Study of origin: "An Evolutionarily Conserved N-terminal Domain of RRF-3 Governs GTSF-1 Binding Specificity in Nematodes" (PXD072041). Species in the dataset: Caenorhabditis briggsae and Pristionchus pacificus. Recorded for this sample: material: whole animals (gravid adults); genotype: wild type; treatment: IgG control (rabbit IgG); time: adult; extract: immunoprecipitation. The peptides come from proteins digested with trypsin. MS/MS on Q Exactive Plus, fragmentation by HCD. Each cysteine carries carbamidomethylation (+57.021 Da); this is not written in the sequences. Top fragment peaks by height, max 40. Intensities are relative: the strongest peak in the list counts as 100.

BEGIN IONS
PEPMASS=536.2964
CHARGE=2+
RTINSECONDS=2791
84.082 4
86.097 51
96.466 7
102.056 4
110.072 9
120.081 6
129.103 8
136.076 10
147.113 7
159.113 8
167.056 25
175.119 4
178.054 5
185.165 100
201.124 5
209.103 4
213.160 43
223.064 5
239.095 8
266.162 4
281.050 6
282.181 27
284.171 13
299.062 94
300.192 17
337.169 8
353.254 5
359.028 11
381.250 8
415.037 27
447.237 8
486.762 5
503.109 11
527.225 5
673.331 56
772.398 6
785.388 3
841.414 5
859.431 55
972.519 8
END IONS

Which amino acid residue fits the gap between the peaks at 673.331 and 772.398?
Measured gap 99.067 versus residue mass 99.068: a match to valine (V).

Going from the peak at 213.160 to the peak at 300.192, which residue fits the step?
It works out to 87.032, which fits serine (S) (residue mass 87.032).

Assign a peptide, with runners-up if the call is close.
VLSVPEYHK 99%

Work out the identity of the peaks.
84.082: immonium K-NH3
86.097: immonium L/I
102.056: immonium E
110.072: immonium H
129.103: y1-H2O
136.076: immonium Y
147.113: y1
185.165: a2
201.124: LS internal
213.160: b2
266.162: y2-H2O
282.181: b3-H2O
284.171: y2
300.192: b3
337.169: y5 2+
381.250: b4-H2O
447.237: y3
486.762: y8 2+
527.225: PEYH internal
673.331: y5
772.398: y6
841.414: y7-H2O
859.431: y7
972.519: y8